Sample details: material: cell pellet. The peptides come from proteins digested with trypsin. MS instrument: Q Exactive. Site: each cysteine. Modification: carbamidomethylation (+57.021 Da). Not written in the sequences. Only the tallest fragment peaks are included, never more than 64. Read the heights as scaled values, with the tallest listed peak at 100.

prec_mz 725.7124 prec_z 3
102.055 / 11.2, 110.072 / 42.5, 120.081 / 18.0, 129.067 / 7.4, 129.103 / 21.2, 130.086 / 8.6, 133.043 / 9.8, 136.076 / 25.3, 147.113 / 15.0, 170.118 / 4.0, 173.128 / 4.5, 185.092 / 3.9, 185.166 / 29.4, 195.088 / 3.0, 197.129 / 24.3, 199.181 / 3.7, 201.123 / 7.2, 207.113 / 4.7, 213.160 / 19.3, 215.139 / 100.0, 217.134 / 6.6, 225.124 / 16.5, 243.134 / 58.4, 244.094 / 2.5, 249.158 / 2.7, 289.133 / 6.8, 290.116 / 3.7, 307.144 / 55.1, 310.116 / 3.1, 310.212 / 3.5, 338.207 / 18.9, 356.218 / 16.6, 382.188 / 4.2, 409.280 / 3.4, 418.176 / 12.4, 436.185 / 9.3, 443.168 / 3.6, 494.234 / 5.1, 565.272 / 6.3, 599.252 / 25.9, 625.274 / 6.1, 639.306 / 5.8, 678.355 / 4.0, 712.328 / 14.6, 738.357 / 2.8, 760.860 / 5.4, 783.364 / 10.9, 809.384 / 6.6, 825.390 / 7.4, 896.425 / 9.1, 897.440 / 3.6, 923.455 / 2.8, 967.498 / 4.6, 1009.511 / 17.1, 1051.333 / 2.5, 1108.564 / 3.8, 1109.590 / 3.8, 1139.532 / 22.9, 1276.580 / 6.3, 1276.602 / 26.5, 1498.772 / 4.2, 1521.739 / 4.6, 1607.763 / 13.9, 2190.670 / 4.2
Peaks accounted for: 147.113 = y1 +K; 307.144 = y2 +C; 436.185 = y3 +E; 599.252 = y4 +Y; 712.328 = y5 +I; 783.364 = y6 +A; 967.498 = y8 +AL; 1139.532 = y10 +GD; 1276.602 = y11 +H; 760.860 = y13(2+) +PF; 1607.763 = y14 +S; 243.134 = b2 +EL; 356.218 = b3 +L; 129.103 = y1-H2O; 130.086 = y1-NH3; 289.133 = y2-H2O; 290.116 = y2-NH3; 418.176 = y3-H2O; 225.124 = b2-H2O; 338.207 = b3-H2O; 102.055 = a1; 215.139 = a2; 173.128 = int IS-CO; 185.092 = int SP; 185.166 = int LV-CO; 195.088 = int HG; 201.123 = int IS; 213.160 = int LV; 244.094 = int GDA; 310.116 = int HGD; 382.188 = int PFH; 625.274 = int PFHGDA; 110.072 = imm. H; 120.081 = imm. F; 133.043 = imm. C(cam); 136.076 = imm. Y
Match: ELLVISPFHGDALAIYECK (prob. 99%)
PTMs: only the fixed ones
Monoisotopic mass: 2174.1082 Da
Precursor mass error: +3.3 ppm
Intensity explained: 80%
Protein: FG-GAP repeat protein (FUT82_11210, A0A0B7GQC8)
Neutral mass: 2174.115 Da
Stretches of unproven order: E1-L2, V4-I5, P7-F8, G10-D11, A12-L13